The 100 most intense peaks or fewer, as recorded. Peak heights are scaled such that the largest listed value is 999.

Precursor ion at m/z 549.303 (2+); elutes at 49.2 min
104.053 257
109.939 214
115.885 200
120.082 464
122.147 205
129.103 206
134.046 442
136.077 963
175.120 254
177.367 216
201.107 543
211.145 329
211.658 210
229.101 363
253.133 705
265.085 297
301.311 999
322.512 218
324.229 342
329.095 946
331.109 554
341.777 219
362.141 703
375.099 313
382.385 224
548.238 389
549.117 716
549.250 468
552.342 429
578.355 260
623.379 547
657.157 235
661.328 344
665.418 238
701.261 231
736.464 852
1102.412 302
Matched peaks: 104.053 (imm M); 134.046 (y1); 211.145 (b2); 265.085 (y2); 324.229 (b3); 362.141 (y3); 552.342 (b5); 623.379 (PIIDIA internal); 665.418 (b6); 736.464 (b7)
Candidate peptides:
1. LPIIDIAPMD | confident, 99%
Modified residues: none; Chemical formula: C50H84N10O15S; Intensity explained: 29%; Cleavages seen: 7 of 9; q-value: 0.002; Protein: Collagen alpha-1(II) chain (COL2A1, P02458); Position in protein: 1460-1469

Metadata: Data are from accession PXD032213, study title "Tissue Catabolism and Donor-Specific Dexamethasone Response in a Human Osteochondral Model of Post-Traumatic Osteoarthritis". Sample origin: Homo sapiens. Experimental condition: material: explant culture medium; clinical group: normal (Collins grade 0-1); treatment: no treatment; time: pooled medium days 3-21; medium: low-glucose phenol red-free DMEM. The peptides come from proteins digested with trypsin. Mass spectrometer Q Exactive HF-X, fragmentation HCD.